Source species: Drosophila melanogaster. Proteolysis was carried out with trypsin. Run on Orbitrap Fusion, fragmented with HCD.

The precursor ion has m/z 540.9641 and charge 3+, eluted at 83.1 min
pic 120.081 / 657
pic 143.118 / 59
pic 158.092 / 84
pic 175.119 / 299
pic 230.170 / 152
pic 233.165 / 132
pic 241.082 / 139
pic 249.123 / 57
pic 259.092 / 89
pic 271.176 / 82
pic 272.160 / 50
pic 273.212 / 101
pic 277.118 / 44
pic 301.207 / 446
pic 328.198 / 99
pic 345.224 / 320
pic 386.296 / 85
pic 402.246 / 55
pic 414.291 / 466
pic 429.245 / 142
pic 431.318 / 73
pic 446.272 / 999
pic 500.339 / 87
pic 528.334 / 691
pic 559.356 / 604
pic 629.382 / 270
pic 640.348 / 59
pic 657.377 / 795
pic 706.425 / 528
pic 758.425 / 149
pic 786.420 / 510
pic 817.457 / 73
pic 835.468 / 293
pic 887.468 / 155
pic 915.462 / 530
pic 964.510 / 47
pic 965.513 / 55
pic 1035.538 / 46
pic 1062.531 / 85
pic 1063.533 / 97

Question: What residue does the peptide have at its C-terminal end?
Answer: Arginine (R).

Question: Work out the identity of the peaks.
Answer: 175.119 (y1 +R) | 345.224 (y3 +GI) | 446.272 (y4 +T) | 559.356 (y5 +I) | 706.425 (y6 +F) | 835.468 (y7 +E) | 964.510 (y8 +E) | 301.207 (b1 +(tmt)-A) | 414.291 (b2 +L) | 528.334 (b3 +N) | 657.377 (b4 +E) | 786.420 (b5 +E) | 915.462 (b6 +E) | 1062.531 (b7 +F) | 158.092 (y1-NH3) | 271.176 (y2-NH3) | 328.198 (y3-NH3) | 429.245 (y4-NH3) | 817.457 (y7-H2O) | 640.348 (b4-NH3) | 273.212 (a1) | 386.296 (a2) | 500.339 (a3) | 629.382 (a4) | 758.425 (a5) | 887.468 (a6) | 241.082 (internal EE-H2O) | 249.123 (internal EF-CO) | 259.092 (internal EE) | 272.160 (internal ITG) | 277.118 (internal EF) | 120.081 (immonium F) | 230.170 (tag ion) | 965.513 (y8 13C) | 1063.533 (b7 13C)

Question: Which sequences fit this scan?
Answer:
#1 (tmt)-ALNEEEFITGIR - 99%